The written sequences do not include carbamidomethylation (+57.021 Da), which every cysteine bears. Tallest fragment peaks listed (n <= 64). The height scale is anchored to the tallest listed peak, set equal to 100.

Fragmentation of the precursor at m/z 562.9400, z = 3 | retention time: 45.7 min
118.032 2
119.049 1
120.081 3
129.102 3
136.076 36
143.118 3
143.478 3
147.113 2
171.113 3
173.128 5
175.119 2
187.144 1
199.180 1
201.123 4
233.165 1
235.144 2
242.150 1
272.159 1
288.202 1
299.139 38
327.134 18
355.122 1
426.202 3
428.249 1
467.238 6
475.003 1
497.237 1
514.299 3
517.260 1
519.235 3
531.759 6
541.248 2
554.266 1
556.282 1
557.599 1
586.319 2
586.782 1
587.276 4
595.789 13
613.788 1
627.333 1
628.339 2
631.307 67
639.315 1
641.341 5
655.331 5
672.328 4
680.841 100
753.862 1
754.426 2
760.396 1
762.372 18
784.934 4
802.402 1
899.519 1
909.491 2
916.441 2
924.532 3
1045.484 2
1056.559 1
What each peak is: 175.12: y1, 467.24: y7^2, 531.76: y8^2, 595.79: y9^2, 631.31: y10^2, 680.84: y11^2, 762.37: y12^2, 327.13: b2, 426.20: b3, 497.24: b4, 655.33: y5-17, 802.40: y6-17, 916.44: y7-17, 1045.48: y8-17, 586.78: y9-18^2, 587.28: y9-17^2, 672.33: y11-17^2, 753.86: y12-17^2, 299.14: a2, 143.12: internal-VA-28, 171.11: internal-VA, 120.08: Imm-F, 136.08: Imm-Y
Rank 1: YYVAQENFPFRD[Dehydrated]R
Match confidence: good
Mass error: +1.9 ppm; Bonds covered: 7 of 12; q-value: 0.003; Source protein: Condensin complex subunit 1 (dpy-28, Q9U2M1); Location: 590-602; Observed mass: 1685.798 Da

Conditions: Sample organism: Caenorhabditis elegans. The sample: treatment: BS3 cross-linking; dose: 0.5 mM BS3; extract: in-gel trypsin digest of cross-linked bands. The enzyme used for digestion was trypsin. The peptides were measured on Orbitrap Ascend.